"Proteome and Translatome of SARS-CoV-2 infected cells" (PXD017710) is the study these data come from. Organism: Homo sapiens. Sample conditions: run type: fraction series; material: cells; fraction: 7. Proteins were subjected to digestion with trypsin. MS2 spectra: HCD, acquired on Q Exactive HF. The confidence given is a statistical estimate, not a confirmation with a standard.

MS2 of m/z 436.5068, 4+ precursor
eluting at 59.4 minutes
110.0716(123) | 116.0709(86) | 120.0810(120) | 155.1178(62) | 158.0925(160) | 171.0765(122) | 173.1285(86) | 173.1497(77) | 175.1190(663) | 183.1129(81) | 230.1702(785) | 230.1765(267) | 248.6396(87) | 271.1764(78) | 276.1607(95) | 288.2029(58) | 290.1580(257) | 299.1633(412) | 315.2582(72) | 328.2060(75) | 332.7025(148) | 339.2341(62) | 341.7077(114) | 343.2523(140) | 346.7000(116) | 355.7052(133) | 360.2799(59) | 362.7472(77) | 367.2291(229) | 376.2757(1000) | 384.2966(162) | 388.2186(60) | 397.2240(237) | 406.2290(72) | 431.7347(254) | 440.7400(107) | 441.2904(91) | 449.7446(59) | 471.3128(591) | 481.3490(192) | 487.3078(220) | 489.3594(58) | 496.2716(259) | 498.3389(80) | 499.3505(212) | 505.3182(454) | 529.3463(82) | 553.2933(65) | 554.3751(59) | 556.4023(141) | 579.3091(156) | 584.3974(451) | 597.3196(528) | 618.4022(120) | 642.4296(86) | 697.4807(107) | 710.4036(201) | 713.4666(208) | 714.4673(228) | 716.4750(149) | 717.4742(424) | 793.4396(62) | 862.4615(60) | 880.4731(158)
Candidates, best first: {"(+229.16)-HETLTSLNLEK(+229.16)": "99%"}
Modified residues: a TMT 6/10/11-plex tag on the N-terminus and a TMT 6/10/11-plex tag on K11
Molecular formula: C71[13C]8H133N17[15N]2O24
Mass error: +0.1 ppm
Cleavages seen: 9 of 10
Neutral mass: 1741.998 Da
Order not fixed by the main ion series: L7-N8
Peak annotations:
mz,ion
110.0716,immonium H
230.1702,tag ion
248.6396,b2++
290.1580,b3-H2O++
299.1633,b3++
339.2341,a1+
346.7000,b4-H2O++
355.7052,b4++
367.2291,b1+
376.2757,y1+
397.2240,b5-H2O++
406.2290,b5++
440.7400,b6-H2O++
449.7446,b6++
487.3078,y2-H2O+
496.2716,b2+
505.3182,y2+
579.3091,b3-H2O+
597.3196,b3+
618.4022,y3+
710.4036,b4+
793.4396,b5-H2O+
880.4731,b6-H2O+